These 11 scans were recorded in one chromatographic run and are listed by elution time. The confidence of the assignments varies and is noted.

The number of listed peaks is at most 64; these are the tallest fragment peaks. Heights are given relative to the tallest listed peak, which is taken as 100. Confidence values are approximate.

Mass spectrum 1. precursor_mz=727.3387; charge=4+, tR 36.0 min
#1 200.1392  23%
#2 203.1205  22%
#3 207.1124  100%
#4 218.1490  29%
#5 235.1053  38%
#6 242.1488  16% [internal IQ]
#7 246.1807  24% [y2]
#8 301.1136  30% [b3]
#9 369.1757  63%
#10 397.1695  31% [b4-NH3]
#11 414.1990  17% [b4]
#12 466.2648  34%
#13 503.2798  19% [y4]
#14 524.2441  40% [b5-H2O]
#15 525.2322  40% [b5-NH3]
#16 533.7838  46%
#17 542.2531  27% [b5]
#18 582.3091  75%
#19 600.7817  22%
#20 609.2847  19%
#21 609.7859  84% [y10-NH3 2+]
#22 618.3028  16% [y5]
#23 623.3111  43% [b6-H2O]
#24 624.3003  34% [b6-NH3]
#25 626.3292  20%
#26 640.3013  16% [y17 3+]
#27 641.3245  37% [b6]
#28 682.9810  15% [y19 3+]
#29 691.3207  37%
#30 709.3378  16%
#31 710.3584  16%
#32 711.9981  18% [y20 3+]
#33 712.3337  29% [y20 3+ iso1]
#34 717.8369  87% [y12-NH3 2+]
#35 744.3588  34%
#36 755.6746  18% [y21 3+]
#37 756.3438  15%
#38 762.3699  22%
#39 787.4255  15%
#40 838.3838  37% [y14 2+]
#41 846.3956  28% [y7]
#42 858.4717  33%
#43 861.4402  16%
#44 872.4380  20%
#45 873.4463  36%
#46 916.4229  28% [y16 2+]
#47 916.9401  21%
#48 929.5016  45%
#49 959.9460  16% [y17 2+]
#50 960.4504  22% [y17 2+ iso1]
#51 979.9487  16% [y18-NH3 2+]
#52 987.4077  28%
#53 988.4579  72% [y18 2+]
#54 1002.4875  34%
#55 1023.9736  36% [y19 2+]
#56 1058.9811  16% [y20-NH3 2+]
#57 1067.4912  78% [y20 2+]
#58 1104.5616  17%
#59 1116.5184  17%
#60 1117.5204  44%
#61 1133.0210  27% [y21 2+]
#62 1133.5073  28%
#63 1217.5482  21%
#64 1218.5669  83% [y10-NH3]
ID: QGDIQVMSAGSGVSHSEFNKNNDQEVK at M+1 [high]
Intensity explained: 52%
Cleavages seen: 14 of 26
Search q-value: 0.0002
Neutral mass: 2905.326 Da (M+1 peak)

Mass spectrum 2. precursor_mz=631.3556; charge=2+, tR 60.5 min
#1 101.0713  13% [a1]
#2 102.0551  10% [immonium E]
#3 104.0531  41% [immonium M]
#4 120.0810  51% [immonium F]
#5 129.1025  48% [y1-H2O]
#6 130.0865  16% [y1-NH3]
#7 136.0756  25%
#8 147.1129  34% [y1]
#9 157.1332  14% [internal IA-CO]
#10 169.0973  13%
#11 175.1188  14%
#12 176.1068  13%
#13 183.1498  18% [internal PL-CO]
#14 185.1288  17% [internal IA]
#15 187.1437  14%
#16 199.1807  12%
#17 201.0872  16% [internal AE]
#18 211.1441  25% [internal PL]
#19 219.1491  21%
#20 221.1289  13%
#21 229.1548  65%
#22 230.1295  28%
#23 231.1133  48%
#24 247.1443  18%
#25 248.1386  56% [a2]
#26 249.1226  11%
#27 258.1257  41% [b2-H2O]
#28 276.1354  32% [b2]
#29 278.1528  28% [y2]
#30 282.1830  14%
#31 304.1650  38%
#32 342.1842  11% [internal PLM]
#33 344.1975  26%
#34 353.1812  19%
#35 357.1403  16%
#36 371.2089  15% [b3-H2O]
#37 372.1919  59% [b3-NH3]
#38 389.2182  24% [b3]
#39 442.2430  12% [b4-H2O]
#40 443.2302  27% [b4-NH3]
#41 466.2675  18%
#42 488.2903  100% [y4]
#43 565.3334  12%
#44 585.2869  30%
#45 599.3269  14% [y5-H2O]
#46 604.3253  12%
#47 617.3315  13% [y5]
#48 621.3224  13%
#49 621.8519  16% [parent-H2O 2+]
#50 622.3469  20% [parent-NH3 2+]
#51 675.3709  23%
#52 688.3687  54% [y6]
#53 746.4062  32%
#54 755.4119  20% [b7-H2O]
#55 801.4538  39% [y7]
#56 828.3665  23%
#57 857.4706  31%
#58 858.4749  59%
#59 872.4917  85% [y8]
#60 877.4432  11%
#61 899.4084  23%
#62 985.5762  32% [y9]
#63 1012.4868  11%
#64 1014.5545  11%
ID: QFIALAEPLMK at M+1 [high]
Intensity explained: 58%
Cleavages seen: 8 of 10
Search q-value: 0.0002
Neutral mass: 1260.697 Da (M+1 peak)

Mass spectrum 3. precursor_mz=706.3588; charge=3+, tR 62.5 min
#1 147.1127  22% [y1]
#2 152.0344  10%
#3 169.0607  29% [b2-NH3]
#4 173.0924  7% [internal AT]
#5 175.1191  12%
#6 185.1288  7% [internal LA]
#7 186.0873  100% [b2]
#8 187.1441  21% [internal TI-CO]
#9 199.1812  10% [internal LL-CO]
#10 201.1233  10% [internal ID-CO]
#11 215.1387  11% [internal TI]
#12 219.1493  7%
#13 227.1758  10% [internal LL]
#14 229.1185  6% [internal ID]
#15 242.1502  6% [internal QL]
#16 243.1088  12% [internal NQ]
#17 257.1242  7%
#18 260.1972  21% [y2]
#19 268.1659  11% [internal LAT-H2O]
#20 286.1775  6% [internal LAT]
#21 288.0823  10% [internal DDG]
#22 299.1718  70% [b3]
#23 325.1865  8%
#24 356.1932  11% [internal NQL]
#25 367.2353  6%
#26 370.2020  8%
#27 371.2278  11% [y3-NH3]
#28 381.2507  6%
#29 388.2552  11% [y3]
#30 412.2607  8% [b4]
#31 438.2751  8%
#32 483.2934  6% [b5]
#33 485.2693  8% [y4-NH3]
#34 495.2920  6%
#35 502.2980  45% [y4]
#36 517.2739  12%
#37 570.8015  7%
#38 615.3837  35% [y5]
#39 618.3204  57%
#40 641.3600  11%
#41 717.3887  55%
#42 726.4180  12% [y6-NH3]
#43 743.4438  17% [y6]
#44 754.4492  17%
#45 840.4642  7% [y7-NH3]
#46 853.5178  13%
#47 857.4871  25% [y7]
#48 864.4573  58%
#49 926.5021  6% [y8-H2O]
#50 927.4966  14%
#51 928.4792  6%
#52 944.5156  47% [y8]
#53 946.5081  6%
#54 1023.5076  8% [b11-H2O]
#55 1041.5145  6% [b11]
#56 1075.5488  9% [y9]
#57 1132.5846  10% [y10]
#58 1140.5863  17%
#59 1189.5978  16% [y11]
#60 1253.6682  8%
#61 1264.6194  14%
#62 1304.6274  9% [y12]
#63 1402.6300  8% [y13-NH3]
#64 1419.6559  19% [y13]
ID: GQLLATIDDGGMSNQLNQLK at M+1 [high]
Intensity explained: 65%
Cleavages seen: 17 of 19
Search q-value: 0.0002
Neutral mass: 2116.055 Da (M+1 peak)

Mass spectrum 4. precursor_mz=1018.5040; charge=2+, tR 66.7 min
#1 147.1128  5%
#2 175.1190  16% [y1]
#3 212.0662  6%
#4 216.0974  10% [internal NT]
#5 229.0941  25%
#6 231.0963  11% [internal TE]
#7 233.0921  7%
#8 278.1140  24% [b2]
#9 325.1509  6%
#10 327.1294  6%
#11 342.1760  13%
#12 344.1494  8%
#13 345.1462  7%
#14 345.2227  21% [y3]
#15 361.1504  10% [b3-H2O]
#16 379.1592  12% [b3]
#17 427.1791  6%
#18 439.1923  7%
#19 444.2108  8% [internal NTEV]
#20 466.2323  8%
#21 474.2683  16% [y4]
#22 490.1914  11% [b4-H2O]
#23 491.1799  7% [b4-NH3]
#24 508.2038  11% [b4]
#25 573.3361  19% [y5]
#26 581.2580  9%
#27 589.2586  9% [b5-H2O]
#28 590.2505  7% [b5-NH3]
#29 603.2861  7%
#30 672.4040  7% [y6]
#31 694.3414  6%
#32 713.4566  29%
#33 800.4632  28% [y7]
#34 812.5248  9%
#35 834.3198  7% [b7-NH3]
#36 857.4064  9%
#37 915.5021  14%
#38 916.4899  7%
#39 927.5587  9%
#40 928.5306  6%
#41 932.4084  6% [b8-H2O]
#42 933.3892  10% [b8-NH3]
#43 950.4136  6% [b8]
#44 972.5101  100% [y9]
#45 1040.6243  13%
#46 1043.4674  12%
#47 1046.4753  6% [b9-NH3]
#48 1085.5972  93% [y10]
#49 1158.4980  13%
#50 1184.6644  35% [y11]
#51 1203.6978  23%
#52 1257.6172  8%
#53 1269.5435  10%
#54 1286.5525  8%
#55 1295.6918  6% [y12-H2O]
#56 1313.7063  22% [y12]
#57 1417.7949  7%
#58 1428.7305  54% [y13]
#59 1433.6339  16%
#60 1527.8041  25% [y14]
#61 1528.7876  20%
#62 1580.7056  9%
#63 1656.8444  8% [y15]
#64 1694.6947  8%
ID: YNTEVDEVLGDQVVEGLR at M+1 [high]
Intensity explained: 63%
Cleavages seen: 14 of 17
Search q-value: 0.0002
Neutral mass: 2034.993 Da (M+1 peak)

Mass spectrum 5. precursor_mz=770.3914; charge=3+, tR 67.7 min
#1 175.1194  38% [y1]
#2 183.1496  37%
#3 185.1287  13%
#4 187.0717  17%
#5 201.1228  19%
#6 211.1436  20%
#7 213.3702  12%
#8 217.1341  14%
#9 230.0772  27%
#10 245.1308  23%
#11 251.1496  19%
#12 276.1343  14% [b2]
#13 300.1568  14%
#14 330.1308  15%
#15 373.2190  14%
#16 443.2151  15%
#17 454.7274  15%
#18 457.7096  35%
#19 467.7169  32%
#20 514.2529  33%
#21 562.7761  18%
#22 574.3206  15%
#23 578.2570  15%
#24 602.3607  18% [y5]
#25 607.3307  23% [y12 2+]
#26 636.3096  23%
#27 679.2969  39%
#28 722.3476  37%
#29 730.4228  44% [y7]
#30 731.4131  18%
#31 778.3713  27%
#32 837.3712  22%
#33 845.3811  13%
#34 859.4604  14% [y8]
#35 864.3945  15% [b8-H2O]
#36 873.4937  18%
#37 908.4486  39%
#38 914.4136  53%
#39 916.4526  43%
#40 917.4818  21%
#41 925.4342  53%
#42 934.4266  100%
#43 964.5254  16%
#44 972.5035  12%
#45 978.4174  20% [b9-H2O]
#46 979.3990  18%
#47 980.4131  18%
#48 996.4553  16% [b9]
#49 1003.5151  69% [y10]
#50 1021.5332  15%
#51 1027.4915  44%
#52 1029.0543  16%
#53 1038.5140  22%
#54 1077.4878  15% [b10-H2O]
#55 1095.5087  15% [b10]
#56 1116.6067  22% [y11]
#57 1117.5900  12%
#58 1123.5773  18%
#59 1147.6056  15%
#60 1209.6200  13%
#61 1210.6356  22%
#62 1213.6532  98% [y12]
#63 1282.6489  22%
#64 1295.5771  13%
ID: FQN[Deamidated]ASIGYNVPLSGEGALNSLR at M+1 [low] or FQNASIGYN[Deamidated]VPLSGEGALNSLR at M+1 [very low]
Neutral mass: 2308.152 Da (M+1 peak)

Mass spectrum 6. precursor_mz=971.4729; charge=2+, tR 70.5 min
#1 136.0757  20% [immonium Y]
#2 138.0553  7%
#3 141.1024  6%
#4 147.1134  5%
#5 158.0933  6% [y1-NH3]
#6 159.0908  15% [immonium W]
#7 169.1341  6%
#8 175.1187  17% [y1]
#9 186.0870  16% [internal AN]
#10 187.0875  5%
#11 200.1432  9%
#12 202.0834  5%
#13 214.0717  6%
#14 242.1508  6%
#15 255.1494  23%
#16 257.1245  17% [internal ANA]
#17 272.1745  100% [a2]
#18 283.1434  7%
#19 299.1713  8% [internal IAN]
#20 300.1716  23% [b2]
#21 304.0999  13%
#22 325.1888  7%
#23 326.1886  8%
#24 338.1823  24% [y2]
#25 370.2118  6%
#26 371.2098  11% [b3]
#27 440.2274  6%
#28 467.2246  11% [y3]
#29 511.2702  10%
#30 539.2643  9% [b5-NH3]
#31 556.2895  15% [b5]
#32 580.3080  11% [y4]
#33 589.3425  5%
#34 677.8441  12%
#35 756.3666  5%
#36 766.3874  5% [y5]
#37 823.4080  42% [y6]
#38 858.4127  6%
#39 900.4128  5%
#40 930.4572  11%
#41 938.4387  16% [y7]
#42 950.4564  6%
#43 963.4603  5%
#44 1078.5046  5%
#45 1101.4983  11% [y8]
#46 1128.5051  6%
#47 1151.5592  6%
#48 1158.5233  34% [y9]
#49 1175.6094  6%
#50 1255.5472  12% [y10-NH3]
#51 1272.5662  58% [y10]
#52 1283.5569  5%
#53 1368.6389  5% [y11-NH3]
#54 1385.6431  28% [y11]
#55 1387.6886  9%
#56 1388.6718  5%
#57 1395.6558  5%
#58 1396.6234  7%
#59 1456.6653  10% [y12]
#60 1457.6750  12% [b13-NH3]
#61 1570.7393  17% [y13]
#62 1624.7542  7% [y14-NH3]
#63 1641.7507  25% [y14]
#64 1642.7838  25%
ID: WIANAINGYDGWIEYR at M+1 [high]
Intensity explained: 69%
Cleavages seen: 14 of 15
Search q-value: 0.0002
Neutral mass: 1940.931 Da (M+1 peak)

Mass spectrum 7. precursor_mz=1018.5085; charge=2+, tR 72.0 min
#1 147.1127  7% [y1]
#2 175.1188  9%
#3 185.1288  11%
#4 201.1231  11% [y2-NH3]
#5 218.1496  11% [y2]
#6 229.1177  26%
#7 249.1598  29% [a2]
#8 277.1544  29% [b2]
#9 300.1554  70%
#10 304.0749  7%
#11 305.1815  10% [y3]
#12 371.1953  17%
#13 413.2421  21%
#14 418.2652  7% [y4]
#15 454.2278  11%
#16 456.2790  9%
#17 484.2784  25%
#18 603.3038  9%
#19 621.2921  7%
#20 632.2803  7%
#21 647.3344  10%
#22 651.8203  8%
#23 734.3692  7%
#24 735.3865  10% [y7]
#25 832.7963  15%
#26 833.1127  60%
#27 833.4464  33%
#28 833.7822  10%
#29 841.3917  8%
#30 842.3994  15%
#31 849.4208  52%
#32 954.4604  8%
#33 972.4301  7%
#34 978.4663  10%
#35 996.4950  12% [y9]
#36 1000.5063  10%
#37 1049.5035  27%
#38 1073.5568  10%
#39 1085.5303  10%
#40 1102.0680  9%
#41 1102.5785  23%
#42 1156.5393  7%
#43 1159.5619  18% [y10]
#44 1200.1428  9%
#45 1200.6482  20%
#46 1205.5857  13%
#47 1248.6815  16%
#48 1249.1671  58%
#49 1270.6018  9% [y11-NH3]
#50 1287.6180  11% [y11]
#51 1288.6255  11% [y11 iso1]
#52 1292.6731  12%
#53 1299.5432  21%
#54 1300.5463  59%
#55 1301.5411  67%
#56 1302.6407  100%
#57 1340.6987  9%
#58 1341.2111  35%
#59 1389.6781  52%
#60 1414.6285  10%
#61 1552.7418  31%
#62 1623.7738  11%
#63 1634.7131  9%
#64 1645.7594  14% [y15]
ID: YLLN[Deamidated]GSVQYNFTSEISAK at M+1 [fairly high]
Intensity explained: 15%
Cleavages seen: 10 of 17
Neutral mass: 2035.002 Da (M+1 peak)

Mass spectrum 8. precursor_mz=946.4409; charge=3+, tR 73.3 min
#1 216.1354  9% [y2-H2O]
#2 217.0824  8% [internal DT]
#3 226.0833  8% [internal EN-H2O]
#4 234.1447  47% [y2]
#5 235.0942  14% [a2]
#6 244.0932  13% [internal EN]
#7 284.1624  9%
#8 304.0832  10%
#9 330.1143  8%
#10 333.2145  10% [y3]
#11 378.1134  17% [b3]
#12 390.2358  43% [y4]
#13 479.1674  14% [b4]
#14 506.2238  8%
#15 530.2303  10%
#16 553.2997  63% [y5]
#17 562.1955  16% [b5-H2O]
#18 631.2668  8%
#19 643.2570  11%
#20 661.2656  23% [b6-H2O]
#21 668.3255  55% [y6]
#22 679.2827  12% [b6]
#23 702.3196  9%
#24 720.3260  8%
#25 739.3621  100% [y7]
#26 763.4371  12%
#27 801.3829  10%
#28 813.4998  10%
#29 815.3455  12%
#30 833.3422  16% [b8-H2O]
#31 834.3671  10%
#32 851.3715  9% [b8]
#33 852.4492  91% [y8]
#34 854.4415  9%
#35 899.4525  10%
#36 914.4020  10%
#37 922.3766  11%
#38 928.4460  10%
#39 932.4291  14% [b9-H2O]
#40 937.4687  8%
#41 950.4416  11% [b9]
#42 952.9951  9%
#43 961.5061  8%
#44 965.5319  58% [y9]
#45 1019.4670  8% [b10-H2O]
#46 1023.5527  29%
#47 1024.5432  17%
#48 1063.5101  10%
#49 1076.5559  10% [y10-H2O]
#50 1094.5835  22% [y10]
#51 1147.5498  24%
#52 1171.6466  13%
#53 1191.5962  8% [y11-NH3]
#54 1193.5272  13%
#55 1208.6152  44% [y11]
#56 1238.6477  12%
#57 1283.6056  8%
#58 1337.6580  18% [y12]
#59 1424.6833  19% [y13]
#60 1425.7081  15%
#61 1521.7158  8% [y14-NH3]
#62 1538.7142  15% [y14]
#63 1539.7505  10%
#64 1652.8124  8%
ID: MMDTTVTAVSFNNSENELLADYGVSK at M+1 [fairly high]
Intensity explained: 69%
Cleavages seen: 18 of 25
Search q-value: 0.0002
Neutral mass: 2836.301 Da (M+1 peak)

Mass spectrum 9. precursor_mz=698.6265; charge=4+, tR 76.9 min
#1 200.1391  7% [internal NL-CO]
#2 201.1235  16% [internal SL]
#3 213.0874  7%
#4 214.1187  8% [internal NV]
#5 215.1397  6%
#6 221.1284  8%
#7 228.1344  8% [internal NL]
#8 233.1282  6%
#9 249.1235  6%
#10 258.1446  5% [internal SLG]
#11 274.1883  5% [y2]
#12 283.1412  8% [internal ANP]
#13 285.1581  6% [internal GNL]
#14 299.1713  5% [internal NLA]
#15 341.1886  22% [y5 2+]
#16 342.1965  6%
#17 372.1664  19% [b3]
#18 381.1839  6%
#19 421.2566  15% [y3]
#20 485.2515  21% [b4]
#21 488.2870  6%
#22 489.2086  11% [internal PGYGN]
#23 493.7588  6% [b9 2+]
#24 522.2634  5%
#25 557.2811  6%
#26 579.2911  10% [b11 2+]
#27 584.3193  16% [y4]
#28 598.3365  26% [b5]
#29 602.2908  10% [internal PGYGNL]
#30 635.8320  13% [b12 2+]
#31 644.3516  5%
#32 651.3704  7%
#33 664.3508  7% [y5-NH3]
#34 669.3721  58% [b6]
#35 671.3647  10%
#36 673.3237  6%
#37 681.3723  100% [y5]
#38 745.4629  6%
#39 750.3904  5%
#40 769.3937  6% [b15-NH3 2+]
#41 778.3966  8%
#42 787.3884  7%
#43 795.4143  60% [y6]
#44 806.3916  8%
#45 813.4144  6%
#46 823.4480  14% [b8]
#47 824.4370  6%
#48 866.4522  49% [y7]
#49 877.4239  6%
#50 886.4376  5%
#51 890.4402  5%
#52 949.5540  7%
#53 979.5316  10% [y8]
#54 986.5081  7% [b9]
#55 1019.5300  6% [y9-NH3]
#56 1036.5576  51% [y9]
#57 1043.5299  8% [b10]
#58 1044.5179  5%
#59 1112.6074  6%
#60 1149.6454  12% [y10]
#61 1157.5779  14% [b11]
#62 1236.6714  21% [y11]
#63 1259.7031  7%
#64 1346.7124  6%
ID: SFHLLAPGYGNLANVSLGLANPYFVR at M+1 [fairly high]
Intensity explained: 78%
Cleavages seen: 19 of 25
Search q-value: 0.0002
Neutral mass: 2790.477 Da (M+1 peak)

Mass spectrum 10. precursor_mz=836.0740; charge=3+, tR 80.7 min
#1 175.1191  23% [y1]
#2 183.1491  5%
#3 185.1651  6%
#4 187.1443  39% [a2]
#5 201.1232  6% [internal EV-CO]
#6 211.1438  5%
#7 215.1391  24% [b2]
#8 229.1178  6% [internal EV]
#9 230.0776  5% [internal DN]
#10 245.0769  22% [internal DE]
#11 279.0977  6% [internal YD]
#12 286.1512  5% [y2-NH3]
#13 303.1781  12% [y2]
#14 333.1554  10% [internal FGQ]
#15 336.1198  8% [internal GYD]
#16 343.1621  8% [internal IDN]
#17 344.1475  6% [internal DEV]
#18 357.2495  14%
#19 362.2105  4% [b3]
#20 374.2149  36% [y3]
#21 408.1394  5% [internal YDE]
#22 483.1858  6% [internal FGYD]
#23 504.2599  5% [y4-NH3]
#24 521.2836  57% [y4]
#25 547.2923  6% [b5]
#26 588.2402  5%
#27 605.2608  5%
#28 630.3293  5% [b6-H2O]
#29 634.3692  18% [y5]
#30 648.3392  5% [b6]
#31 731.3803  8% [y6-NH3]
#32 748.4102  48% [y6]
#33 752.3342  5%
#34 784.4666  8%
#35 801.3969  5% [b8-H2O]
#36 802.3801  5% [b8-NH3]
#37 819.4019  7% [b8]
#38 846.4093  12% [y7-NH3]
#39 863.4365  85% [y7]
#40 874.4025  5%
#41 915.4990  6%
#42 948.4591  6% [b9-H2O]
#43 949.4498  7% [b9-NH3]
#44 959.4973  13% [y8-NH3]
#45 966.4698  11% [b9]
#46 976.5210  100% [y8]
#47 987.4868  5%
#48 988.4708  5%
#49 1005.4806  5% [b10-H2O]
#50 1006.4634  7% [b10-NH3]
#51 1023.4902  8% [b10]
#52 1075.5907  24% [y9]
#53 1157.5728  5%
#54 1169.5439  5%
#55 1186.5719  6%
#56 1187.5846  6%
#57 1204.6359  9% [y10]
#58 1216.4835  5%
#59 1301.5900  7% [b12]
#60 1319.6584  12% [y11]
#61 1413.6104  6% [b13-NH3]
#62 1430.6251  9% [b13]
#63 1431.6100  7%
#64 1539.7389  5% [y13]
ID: TIFGQTGNFGYDEVIDNLFAQR at M+1 [high]
Intensity explained: 87%
Cleavages seen: 18 of 21
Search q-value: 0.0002
Neutral mass: 2505.200 Da (M+1 peak)

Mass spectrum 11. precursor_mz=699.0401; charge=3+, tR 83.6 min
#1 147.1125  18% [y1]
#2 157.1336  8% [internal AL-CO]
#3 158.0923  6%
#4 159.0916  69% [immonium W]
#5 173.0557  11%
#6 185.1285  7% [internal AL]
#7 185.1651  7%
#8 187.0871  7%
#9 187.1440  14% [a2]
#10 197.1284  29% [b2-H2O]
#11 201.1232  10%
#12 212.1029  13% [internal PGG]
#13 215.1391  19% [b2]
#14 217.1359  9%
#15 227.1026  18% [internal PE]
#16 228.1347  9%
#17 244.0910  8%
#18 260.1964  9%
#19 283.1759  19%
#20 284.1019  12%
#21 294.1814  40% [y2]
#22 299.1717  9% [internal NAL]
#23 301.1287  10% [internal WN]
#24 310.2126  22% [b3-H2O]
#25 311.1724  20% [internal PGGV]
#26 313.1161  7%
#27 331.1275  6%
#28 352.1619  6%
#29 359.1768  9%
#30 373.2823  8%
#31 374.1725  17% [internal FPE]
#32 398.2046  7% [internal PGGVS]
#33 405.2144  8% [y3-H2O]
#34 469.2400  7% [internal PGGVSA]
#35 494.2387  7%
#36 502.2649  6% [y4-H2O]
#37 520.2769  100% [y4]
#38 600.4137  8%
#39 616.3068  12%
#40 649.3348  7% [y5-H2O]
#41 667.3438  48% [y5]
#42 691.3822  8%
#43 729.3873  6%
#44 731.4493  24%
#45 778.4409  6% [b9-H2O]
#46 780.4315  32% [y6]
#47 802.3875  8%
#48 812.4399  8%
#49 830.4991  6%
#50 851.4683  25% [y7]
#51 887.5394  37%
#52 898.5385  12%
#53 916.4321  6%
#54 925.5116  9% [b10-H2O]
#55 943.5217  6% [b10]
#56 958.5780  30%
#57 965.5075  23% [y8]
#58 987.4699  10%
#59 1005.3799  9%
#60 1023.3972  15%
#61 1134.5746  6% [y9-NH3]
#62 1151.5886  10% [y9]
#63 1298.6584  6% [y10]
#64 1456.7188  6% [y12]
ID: LTLPGGVSAFWNALFPEFK at M+1 [high]
Intensity explained: 64%
Cleavages seen: 11 of 18
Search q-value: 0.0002
Neutral mass: 2094.098 Da (M+1 peak)

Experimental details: Sample organism: Maribacter sp. MAR_2009_72. The study asks how particle-associated Maribacter strains degrade laminarin without a canonical polysaccharide utilization locus. Maribacter sp. MAR_2009_72 was grown on limiting casamino acids alone or with added laminarin, glucose or galactose, in triplicate cultures, and whole-cell proteomes were compared. Conditions of this sample: strain: MAR_2009_72 (DSM 29384); material: cells; medium: HaHa_100V with 0.3 g/L casamino acids; treatment: galactose; dose: 2 g/L; time: harvest at OD600 0.25. Cleavage enzyme: trypsin. Instrument: Q Exactive HF, HCD.